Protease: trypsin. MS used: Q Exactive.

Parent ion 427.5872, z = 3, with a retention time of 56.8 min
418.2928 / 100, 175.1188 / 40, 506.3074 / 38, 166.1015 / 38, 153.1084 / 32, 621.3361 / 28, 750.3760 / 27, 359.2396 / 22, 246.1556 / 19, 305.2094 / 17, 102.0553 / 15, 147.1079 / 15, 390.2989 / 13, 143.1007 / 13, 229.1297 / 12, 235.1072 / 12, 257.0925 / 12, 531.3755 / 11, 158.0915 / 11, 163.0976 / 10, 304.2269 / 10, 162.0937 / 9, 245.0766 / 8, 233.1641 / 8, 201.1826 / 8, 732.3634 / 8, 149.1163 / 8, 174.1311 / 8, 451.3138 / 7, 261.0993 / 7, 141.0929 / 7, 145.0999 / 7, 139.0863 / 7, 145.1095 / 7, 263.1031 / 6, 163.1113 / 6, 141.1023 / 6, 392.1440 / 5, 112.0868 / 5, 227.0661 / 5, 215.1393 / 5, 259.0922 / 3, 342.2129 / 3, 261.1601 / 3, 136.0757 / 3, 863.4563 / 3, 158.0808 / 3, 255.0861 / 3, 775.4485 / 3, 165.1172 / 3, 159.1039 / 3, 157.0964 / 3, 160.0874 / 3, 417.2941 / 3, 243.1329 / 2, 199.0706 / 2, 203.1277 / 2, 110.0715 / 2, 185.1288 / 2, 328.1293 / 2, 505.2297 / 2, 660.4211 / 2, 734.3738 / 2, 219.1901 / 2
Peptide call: (+304.21)-LIEDFLAR (0.99)
PTMs: an iTRAQ 8-plex tag on the N-terminus
Chemical formula: C52[13C]7H97N14[15N]O16
Intensity explained: 63%
Backbone bonds with an ion: 7 of 7
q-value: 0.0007
Measured neutral mass: 1279.740 Da
Order not shown by the fragments: none
Fragment annotation:
102.0553  imm(E)
112.0868  imm(R-17)
158.0915  y1-17
175.1188  y1
185.1288  internal LA
215.1393  internal IE-28
227.0661  internal ED-18
229.1297  y2-17
233.1641  internal FL-28
235.1072  internal DF-28
243.1329  internal IE
245.0766  internal ED
246.1556  y2
261.1601  internal FL
263.1031  internal DF
305.2094  intact tag
342.2129  y3-17
359.2396  y3
390.2989  a1
392.1440  internal EDF
418.2928  b1
505.2297  internal IEDF
506.3074  y4
531.3755  b2
621.3361  y5
660.4211  b3
732.3634  y6-18
750.3760  y6
775.4485  b4
863.4563  y7